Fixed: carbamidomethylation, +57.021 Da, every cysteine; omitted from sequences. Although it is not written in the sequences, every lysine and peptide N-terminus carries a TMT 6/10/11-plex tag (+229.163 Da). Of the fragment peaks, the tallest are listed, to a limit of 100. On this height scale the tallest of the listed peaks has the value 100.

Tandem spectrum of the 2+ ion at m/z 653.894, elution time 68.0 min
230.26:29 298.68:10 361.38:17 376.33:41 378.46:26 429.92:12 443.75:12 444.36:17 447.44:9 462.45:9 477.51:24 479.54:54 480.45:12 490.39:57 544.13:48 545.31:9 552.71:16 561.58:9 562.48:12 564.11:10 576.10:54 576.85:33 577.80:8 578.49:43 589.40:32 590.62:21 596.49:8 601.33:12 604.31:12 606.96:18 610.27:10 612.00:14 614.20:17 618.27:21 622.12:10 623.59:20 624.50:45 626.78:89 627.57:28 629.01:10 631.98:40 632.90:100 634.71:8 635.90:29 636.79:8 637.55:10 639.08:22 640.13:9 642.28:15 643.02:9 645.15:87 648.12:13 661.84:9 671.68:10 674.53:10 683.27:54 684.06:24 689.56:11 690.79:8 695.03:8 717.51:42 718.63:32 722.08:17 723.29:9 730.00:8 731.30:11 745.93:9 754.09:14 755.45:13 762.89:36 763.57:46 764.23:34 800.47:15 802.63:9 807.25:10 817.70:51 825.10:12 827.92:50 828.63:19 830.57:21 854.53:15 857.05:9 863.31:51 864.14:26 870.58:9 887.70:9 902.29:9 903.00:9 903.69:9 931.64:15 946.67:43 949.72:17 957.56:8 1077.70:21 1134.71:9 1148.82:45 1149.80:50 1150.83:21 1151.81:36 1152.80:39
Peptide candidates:
- MEVQLTK (confident)
Mods: only the fixed ones; Chemical formula: C52[13C]8H105N11[15N]2O16S; Matched intensity: 19%; Bond coverage: 6 of 6; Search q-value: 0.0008; Taxon: Mus musculus
Peaks accounted for: y1 376.33; y2 477.51; y5 817.70; y6 946.67; b1 361.38; b2 490.39; b3 589.40; b4 717.51; b5 830.57; b6 931.64; a2 462.45; precursor-H2O^2+ 645.15

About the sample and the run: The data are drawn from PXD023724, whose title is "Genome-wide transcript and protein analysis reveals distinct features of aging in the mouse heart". The origin of the sample is Mus musculus. Sample details: strain: Diversity Outbred; material: heart; mixed in run: 10 mice of ages 6, 12 and 18 months, both sexes. The digesting enzyme was trypsin. Instrument = Orbitrap Fusion; fragmentation = CID. The fragment scans are low resolution (about ±0.5 m/z).